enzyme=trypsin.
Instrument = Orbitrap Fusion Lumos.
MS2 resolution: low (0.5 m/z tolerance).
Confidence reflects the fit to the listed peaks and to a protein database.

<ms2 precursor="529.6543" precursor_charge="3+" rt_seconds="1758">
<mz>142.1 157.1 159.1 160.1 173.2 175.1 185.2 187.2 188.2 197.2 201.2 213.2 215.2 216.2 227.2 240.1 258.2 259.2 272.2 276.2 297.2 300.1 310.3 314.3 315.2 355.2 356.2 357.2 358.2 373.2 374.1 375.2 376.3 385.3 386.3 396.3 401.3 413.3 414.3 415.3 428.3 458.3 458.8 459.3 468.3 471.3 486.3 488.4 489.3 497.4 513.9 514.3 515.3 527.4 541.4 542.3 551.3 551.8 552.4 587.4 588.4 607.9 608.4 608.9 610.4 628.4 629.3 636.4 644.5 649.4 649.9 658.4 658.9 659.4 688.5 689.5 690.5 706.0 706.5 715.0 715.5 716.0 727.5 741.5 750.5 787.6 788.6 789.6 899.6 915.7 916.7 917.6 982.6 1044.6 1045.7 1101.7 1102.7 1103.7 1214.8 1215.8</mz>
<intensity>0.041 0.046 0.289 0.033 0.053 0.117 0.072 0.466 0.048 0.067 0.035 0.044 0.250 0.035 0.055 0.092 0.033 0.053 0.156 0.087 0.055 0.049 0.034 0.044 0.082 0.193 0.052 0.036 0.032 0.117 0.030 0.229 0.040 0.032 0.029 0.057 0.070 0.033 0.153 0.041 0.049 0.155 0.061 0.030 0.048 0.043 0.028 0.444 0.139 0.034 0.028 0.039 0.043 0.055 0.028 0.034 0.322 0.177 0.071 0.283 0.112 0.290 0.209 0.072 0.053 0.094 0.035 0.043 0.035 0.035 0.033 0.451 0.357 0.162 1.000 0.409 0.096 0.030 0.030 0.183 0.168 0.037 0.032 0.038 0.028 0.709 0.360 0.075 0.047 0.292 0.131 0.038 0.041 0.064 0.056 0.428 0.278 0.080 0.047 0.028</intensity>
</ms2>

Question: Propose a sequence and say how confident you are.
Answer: SAITIGEKVTVLVTR
Reliability: 0.99

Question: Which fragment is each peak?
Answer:
y6: 688.5
y7: 787.6
b4++: 187.2
y12++: 658.4
y4: 488.4
y10: 1101.7
y6 13C: 689.5
y7 13C: 788.6
y10++: 551.3
y8: 915.7
y11++: 607.9
b2: 159.1
y5: 587.4
y10 13C: 1102.7
y3: 375.2
b4-H2O: 355.2
y13++: 715.0
b3: 272.2
y8++ or a5: 458.3
y4 13C: 489.3
y8 13C: 916.7
y1: 175.1
b4: 373.2
y5 13C: 588.4
y2: 276.2
y9: 1044.6
y2-NH3: 259.2
b4-H2O 13C: 356.2
b5-H2O: 468.3
b9: 899.6
y11: 1214.8
y1-H2O: 157.1
b10-H2O: 982.6
y3 13C: 376.3
y2-H2O: 258.2
b4 13C: 374.1
b5: 486.3
y14++: 750.5
y11 13C: 1215.8